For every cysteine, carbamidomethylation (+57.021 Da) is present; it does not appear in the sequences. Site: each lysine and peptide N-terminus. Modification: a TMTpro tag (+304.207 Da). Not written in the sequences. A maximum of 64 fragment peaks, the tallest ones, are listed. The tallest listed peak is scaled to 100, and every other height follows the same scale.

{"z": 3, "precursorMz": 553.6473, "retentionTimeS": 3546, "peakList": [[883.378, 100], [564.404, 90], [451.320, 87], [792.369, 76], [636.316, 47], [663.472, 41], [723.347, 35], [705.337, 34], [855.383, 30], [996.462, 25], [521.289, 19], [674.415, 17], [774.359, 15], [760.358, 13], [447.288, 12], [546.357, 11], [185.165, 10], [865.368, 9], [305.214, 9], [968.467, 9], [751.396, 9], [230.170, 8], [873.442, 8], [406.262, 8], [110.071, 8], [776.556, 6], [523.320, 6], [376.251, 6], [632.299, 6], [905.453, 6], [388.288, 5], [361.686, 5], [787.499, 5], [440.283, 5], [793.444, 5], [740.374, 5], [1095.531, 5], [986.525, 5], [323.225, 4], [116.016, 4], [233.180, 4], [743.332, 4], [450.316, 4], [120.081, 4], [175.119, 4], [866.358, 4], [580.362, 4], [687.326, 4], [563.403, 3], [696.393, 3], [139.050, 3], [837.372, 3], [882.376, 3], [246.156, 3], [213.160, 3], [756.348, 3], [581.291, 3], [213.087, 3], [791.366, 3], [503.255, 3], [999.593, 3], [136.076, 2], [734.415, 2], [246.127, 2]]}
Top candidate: TDDSCIVLK, very strong
Monoisotopic mass: 1657.9206 Da
Mass error: -0.3 ppm
Intensity explained: 64%
Bonds covered: 8 of 8
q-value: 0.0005
Neutral mass: 1657.920 Da
Stretches of unproven order: none
Assignments: {"883.38": "b5", "564.40": "y2", "451.32": "y1", "636.32": "b3", "663.47": "y3", "723.35": "b4", "705.34": "b4-H2O", "855.38": "a5", "996.46": "b6", "521.29": "b2", "185.17": "int(IV-CO)", "865.37": "b5-H2O", "305.21": "whole tag", "968.47": "a6", "406.26": "b1", "776.56": "y4", "1095.53": "b7", "213.16": "int(IV)"}

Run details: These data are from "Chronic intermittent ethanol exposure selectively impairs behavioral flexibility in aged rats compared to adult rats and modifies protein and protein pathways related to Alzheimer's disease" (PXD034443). The biological material was derived from Rattus norvegicus. Sample conditions: material: hippocampus; time: young adult (8 weeks old at start); tmt mix: ethanol gavage and water gavage rats; fraction: 23. Proteolysis was carried out with trypsin. Instrument | Q Exactive HF.